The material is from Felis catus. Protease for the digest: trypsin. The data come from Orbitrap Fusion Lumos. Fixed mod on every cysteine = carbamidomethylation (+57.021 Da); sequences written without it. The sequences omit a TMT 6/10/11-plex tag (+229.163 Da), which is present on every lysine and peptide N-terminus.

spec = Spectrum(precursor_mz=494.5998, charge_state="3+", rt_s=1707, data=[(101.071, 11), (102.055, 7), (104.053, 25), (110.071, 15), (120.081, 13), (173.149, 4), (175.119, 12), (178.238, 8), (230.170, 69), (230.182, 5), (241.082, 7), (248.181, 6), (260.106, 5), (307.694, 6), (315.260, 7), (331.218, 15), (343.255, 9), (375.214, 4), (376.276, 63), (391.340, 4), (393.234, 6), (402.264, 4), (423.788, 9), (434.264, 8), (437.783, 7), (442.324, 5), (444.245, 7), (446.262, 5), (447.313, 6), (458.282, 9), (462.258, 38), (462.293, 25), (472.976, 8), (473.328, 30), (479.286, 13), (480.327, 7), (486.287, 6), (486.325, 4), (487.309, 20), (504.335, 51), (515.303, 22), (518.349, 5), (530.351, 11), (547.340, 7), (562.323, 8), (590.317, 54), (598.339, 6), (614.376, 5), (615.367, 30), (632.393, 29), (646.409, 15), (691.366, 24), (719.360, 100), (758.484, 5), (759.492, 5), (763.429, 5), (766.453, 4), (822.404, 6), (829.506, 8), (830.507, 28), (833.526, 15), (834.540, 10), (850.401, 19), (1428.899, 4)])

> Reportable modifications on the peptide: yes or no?
Nope.

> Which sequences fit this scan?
{"TMQEMQQK": 0.99}

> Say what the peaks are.
376.28 y1, 504.34 y2, 632.39 y3, 763.43 y4, 331.22 b1, 462.26 b2, 590.32 b3, 719.36 b4, 850.40 b5, 486.33 y2-H2O, 487.31 y2-NH3, 615.37 y3-NH3, 444.25 b2-H2O, 434.26 a2, 562.32 a3, 691.37 a4, 822.40 a5, 260.11 int(MQ), 101.07 immonium Q, 102.06 immonium E, 104.05 immonium M, 230.17 cleaved tag

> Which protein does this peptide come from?
Actinin alpha 4 (ACTN4, A0ABI8AA22), residues 437 to 444.